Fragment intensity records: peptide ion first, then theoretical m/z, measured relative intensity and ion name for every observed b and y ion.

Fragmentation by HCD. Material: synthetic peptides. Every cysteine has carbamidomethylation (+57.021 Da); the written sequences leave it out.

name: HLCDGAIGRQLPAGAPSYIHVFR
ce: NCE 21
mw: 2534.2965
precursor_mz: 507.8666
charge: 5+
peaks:
(1018.547) 6 <y8>
(921.494) 2 <y7>
(834.462) 2 <y6>
(759.386) 8 <b15++>
(723.867) 34 <b14++>
(695.356) 7 <b13++>
(671.399) 2 <y5>
(657.851) 26 <y12++>
(654.266) 19 <b6>
(651.699) 2 <y18+++>
(628.020) 17 <y17+++>
(611.311) 87 <b11++>
(609.325) 18 <y11++>
(590.325) 23 <y16+++>
(583.229) 12 <b5>
(573.806) 36 <y10++>
(558.315) 6 <y4>
(554.769) 43 <b10++>
(545.296) 7 <y9++>
(526.208) 2 <b4>
(509.777) 100 <y8++>
(490.740) 1 <b9++>
(482.914) 5 <b14+++>
(463.907) 6 <b13+++>
(461.251) 5 <y7++>
(440.228) 5 <b12+++>
(438.903) 39 <y12+++>
(421.256) 3 <y3>
(417.735) 1 <y6++>
(411.181) 1 <b3>
(407.877) 8 <b11+++>
(384.179) 3 <b7++>
(370.182) 6 <b10+++>
(363.866) 2 <y9+++>
(340.187) 32 <y8+++>
(327.637) 3 <b6++>
(322.187) 2 <y2>
(292.118) 3 <b5++>
(279.661) 1 <y4++>
(251.150) 3 <b2>

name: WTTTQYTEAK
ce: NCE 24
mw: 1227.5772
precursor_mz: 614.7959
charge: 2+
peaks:
(1082.479) 1 <b9>
(1042.505) 35 <y9>
(1011.442) 1 <b8>
(941.457) 100 <y8>
(840.410) 27 <y7>
(781.352) 1 <b6>
(739.362) 14 <y6>
(618.288) 2 <b5>
(611.304) 21 <y5>
(521.756) 1 <y9++>
(490.230) 3 <b4>
(471.232) 3 <y8++>
(448.240) 15 <y4>
(420.709) 3 <y7++>
(389.182) 2 <b3>
(370.185) 1 <y6++>
(347.193) 7 <y3>
(288.134) 35 <b2>
(218.150) 14 <y2>
(147.113) 6 <y1>

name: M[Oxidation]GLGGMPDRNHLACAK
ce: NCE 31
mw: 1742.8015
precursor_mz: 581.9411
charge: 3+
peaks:
(798.890) 23 <y15++>
(770.380) 20 <y14++>
(713.838) 100 <y13++>
(685.327) 17 <y12++>
(656.816) 4 <y11++>
(591.296) 23 <y10++>
(485.256) 10 <y8++>
(449.218) 11 <y4>
(378.181) 5 <y3>
(318.148) 22 <b3>
(218.150) 5 <y2>
(205.064) 22 <b2>
(147.113) 20 <y1>

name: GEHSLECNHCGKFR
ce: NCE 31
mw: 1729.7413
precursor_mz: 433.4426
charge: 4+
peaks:
(804.393) 19 <y6>
(667.334) 50 <y5>
(660.800) 20 <y10++>
(653.289) 28 <b6>
(604.258) 71 <y9++>
(539.737) 100 <y8++>
(524.246) 11 <b5>
(515.566) 58 <y12+++>
(507.304) 30 <y4>
(459.722) 42 <y7++>
(411.162) 18 <b4>
(402.700) 70 <y6++>
(360.160) 21 <y8+++>
(324.130) 19 <b3>
(322.187) 31 <y2>
(187.071) 15 <b2>
(175.119) 19 <y1>

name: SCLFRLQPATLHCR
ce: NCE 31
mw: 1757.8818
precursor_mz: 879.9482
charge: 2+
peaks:
(1584.777) 8 <b13>
(1424.747) 10 <b12>
(1287.688) 27 <b11>
(1174.604) 9 <b10>
(1095.573) 47 <y9>
(1073.556) 11 <b9>
(982.489) 27 <y8>
(905.466) 36 <b7>
(854.430) 100 <y7>
(777.408) 7 <b6>
(757.377) 8 <y6>
(756.417) 9 <y12++>
(712.877) 15 <b12++>
(686.340) 7 <y5>
(664.324) 24 <b5>
(585.293) 8 <y4>
(508.222) 12 <b4>
(472.209) 16 <y3>
(361.154) 24 <b3>
(335.150) 21 <y2>
(248.070) 27 <b2>
(175.119) 65 <y1>

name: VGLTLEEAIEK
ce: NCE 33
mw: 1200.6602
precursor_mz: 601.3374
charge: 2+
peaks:
(1102.599) 49 <y10>
(1045.578) 28 <y9>
(932.494) 100 <y8>
(831.446) 85 <y7>
(718.362) 69 <y6>
(589.319) 25 <y5>
(523.292) 11 <y9++>
(389.239) 13 <y3>
(371.229) 17 <b4>
(276.155) 11 <y2>
(270.181) 13 <b3>
(157.097) 29 <b2>
(147.113) 68 <y1>

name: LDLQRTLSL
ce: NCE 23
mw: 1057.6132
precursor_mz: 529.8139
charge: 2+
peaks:
(945.536) 30 <y8>
(927.526) 23 <b8>
(840.494) 94 <b7>
(830.509) 54 <y7>
(727.410) 18 <b6>
(717.425) 37 <y6>
(626.362) 10 <b5>
(589.367) 27 <y5>
(473.272) 3 <y8++>
(470.261) 7 <b4>
(464.267) 46 <b8++>
(433.266) 4 <y4>
(420.751) 13 <b7++>
(415.758) 41 <y7++>
(364.208) 7 <b6++>
(342.202) 11 <b3>
(332.218) 5 <y3>
(229.118) 39 <b2>
(219.134) 100 <y2>
(132.102) 18 <y1>

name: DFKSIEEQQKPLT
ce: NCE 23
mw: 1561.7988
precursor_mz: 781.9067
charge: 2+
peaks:
(1233.611) 46 <b10>
(1172.616) 27 <y10>
(1105.516) 15 <b9>
(1085.584) 11 <y9>
(977.457) 8 <b8>
(972.500) 23 <y8>
(849.399) 11 <b7>
(843.457) 22 <y7>
(724.393) 84 <y12++>
(722.378) 84 <b12++>
(720.356) 18 <b6>
(714.414) 12 <y6>
(665.836) 11 <b11++>
(650.859) 50 <y11++>
(617.309) 3 <b10++>
(591.314) 20 <b5>
(586.356) 9 <y5>
(478.230) 13 <b4>
(458.297) 20 <y4>
(391.198) 13 <b3>
(330.202) 100 <y3>
(263.103) 2 <b2>
(233.150) 2 <y2>

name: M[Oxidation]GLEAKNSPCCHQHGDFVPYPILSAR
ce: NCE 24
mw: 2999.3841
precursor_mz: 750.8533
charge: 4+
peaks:
(1172.998) 11 <b20++>
(1042.940) 69 <b18++>
(993.406) 21 <b17++>
(944.451) 3 <b9>
(919.872) 6 <b16++>
(916.525) 76 <y8>
(895.088) 8 <y23+++>
(847.398) 2 <b8>
(833.848) 2 <b14++>
(819.472) 9 <y7>
(782.335) 7 <b20+++>
(765.318) 1 <b13++>
(727.980) 12 <b19+++>
(701.289) 1 <b12++>
(695.629) 48 <b18+++>
(662.607) 60 <b17+++>
(656.409) 100 <y6>
(613.584) 17 <b16+++>
(559.356) 7 <y5>
(556.234) 1 <b14+++>
(518.228) 1 <b5>
(508.300) 2 <y9++>
(458.766) 47 <y8++>
(447.191) 2 <b4>
(446.272) 13 <y4>
(410.240) 2 <y7++>
(333.188) 4 <y3>
(328.708) 52 <y6++>
(318.148) 3 <b3>
(205.064) 2 <b2>
(175.119) 1 <y1>

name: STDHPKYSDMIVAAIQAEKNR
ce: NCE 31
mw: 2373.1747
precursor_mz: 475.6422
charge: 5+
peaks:
(1162.483) 8 <b10>
(1031.443) 6 <b9>
(1000.553) 2 <y9>
(929.516) 6 <y8>
(916.416) 3 <b8>
(858.479) 8 <y7>
(829.384) 1 <b7>
(745.395) 37 <y6>
(729.372) 3 <y19+++>
(666.321) 3 <b6>
(638.287) 8 <b11++>
(617.337) 40 <y5>
(606.857) 3 <y11++>
(581.745) 38 <b10++>
(550.315) 54 <y10++>
(546.299) 12 <y4>
(538.226) 1 <b5>
(516.225) 30 <b9++>
(500.780) 100 <y9++>
(465.262) 44 <y8++>
(458.712) 3 <b8++>
(441.173) 11 <b4>
(429.743) 27 <y7++>
(417.257) 10 <y3>
(415.196) 1 <b7++>
(373.201) 14 <y6++>
(367.212) 2 <y10+++>
(309.172) 1 <y5++>
(304.114) 1 <b3>
(289.162) 5 <y2>
(189.087) 4 <b2>
(175.119) 8 <y1>

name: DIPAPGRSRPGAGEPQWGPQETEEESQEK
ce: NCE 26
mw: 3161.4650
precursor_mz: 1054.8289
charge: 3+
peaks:
(1801.787) 13 <y15>
(1467.684) 8 <y27++>
(1390.597) 23 <y12>
(1336.620) 25 <b25++>
(1333.575) 10 <y11>
(1272.099) 8 <b24++>
(1207.578) 14 <b23++>
(1108.464) 9 <y9>
(1092.533) 11 <b21++>
(1028.011) 17 <b20++>
(915.456) 24 <b18++>
(886.945) 32 <b17++>
(794.416) 42 <b8>
(793.905) 31 <b16++>
(749.331) 14 <y6>
(729.876) 8 <b15++>
(681.350) 100 <b14++>
(620.289) 18 <y5>
(491.246) 51 <y4>
(404.214) 10 <y3>
(326.171) 9 <b3>
(276.155) 26 <y2>
(229.118) 13 <b2>
(147.113) 28 <y1>

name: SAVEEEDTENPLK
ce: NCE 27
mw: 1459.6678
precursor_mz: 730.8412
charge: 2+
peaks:
(1314.570) 1 <b12>
(1302.606) 15 <y11>
(1203.538) 100 <y10>
(1201.485) 1 <b11>
(1104.433) 3 <b10>
(1074.495) 94 <y9>
(990.390) 3 <b9>
(945.452) 67 <y8>
(861.347) 3 <b8>
(816.410) 49 <y7>
(760.300) 3 <b7>
(701.383) 24 <y6>
(687.325) 1 <y12++>
(651.807) 21 <y11++>
(645.273) 5 <b6>
(602.272) 5 <y10++>
(600.335) 12 <y5>
(537.751) 3 <y9++>
(516.230) 11 <b5>
(473.230) 1 <y8++>
(471.293) 25 <y4>
(387.187) 26 <b4>
(357.250) 49 <y3>
(260.197) 4 <y2>
(258.145) 58 <b3>
(159.076) 48 <b2>
(147.113) 13 <y1>

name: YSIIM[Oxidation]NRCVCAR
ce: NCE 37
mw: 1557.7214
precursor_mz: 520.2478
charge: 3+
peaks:
(698.336) 100 <y11++>
(665.286) 29 <y5>
(654.820) 66 <y10++>
(598.278) 78 <y9++>
(541.736) 54 <y8++>
(505.255) 15 <y4>
(468.219) 42 <y7++>
(411.197) 11 <y6++>
(406.187) 23 <y3>
(364.187) 4 <b3>
(251.103) 45 <b2>
(246.156) 14 <y2>
(175.119) 60 <y1>

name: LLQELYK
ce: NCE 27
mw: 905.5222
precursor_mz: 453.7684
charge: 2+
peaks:
(793.445) 50 <y6>
(680.361) 100 <y5>
(597.361) 1 <b5>
(552.303) 16 <y4>
(484.277) 5 <b4>
(423.260) 10 <y3>
(397.226) 6 <y6++>
(355.234) 2 <b3>
(340.684) 2 <y5++>
(310.176) 14 <y2>
(227.175) 22 <b2>
(147.113) 8 <y1>